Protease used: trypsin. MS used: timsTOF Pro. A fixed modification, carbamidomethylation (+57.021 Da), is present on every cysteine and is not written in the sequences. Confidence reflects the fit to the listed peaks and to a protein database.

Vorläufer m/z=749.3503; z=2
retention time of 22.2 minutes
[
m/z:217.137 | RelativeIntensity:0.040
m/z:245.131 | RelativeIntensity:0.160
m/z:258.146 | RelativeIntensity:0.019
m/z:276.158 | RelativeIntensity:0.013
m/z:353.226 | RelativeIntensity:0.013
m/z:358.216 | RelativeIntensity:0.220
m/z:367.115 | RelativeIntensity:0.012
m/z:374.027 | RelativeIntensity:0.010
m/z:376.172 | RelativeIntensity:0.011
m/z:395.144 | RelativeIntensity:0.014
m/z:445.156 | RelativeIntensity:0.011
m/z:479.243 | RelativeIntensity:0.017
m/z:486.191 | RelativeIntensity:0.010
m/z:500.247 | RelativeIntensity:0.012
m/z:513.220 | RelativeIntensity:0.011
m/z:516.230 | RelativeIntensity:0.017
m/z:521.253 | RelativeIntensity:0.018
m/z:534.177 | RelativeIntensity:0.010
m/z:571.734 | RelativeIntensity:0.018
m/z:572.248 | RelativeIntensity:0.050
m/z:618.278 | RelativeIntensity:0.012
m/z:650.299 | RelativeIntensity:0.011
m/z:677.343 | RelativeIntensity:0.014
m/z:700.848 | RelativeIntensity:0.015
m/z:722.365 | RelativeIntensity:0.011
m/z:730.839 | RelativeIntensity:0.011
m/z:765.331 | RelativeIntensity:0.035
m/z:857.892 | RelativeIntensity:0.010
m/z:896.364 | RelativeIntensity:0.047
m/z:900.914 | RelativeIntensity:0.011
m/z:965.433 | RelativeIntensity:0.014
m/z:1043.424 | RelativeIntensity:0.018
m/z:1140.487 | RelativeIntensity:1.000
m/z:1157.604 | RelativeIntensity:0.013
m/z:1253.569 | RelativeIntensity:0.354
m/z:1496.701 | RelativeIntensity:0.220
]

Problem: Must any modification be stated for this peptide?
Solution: No, none.

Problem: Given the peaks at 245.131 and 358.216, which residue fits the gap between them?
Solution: A residue mass of 113.084, that of leucine or isoleucine (L/I), matches the observed gap of 113.085.

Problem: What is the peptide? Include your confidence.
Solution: MLLPFMDESSAEK [confident, 99%]

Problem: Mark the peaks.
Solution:
  217.137 a2
  245.131 b2
  258.146 y2-H2O
  276.158 y2
  358.216 b3
  513.220 y9-H2O 2+
  521.253 y5
  618.278 y11-H2O 2+
  650.299 y6
  765.331 y7
  896.364 y8
  1043.424 y9
  1140.487 y10
  1253.569 y11

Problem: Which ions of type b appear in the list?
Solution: b2 and b3.